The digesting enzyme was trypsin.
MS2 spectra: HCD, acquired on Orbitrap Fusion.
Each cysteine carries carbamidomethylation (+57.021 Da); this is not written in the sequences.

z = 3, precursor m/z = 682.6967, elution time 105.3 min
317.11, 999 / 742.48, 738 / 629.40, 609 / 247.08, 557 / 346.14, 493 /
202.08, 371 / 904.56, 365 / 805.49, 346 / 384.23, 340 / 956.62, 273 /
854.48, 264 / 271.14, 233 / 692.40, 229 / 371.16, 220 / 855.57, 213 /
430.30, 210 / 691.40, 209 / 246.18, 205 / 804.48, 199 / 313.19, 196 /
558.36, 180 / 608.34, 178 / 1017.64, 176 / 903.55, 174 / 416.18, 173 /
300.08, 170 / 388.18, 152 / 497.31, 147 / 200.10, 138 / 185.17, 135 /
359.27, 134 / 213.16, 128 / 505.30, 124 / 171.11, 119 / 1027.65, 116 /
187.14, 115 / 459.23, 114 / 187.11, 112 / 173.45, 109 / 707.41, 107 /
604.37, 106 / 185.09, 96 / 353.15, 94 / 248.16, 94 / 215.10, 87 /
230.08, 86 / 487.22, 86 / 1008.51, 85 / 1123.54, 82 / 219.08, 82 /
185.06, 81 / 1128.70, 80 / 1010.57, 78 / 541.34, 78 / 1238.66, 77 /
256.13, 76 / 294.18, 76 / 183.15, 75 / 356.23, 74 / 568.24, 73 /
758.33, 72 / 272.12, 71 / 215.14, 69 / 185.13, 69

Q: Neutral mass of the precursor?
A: 2045.068 Da, which is the difference m/z − 1.00728 multiplied by 3.

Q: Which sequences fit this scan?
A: SNDVAGDGTTTATILAQAIVK [99%]

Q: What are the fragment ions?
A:
y2 246.18
y3 359.27
y4 430.30
y5 558.36
y6 629.40
y7 742.48
y8 855.57
y9 956.62
y10 1027.65
y11 1128.70
b2 202.08
b3 317.11
b4 416.18
b5 487.22
y5-17 541.34
b2-17 185.06
b3-17 300.08
a4 388.18
internal GDG 230.08
internal AQA 271.14
internal LAQ 313.19
internal LAQA 384.23

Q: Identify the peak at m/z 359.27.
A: That peak, m/z 359.27, is y3: the last 3 residues (IVK), charge 1+.

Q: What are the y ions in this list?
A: y2, y3, y4, y5, y6, y7, y8, y9, y10 and y11.

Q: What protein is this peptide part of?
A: Chaperonin GroEL (groEL, Q8R5X7), residues 80 to 100.